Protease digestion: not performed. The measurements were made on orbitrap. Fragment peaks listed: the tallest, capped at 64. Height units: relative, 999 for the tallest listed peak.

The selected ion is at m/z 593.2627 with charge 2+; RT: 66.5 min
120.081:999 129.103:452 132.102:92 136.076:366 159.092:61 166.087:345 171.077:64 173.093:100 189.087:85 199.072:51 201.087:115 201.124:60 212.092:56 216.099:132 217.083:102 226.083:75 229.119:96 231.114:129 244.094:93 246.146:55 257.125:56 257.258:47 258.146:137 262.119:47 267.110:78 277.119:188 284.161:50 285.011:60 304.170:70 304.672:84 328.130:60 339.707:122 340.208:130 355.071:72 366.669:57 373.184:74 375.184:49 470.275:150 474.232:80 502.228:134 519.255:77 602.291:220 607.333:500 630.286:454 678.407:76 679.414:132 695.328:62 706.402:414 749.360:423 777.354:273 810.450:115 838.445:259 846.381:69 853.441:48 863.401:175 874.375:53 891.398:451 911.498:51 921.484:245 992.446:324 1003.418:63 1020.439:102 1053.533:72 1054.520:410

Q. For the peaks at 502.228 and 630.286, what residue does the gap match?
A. Subtraction gives 128.058, which matches the residue mass of glutamine (Q) (128.059).

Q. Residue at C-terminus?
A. Residue: phenylalanine (F).

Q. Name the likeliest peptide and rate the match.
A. SEREQFNEF
ID confidence: 99%
Could also be: none

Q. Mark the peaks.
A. y1 = 166.087; b2 = 217.083; b3 = 373.184; b4 = 502.228; b5 = 630.286; b6 = 777.354; b7 = 891.398; b8 = 1020.439; y2-H2O = 277.119; b2-H2O = 199.072; b7-NH3 = 874.375; b8-NH3 = 1003.418; a2 = 189.087; a4 = 474.232; a5 = 602.291; a6 = 749.360; a7 = 863.401; a8 = 992.446; F immonium = 120.081

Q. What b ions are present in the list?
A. b2, b3, b4, b5, b6, b7 and b8.

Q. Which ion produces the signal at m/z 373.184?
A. m/z 373.184 represents b3, namely the first 3 residues (SER), charge 1+.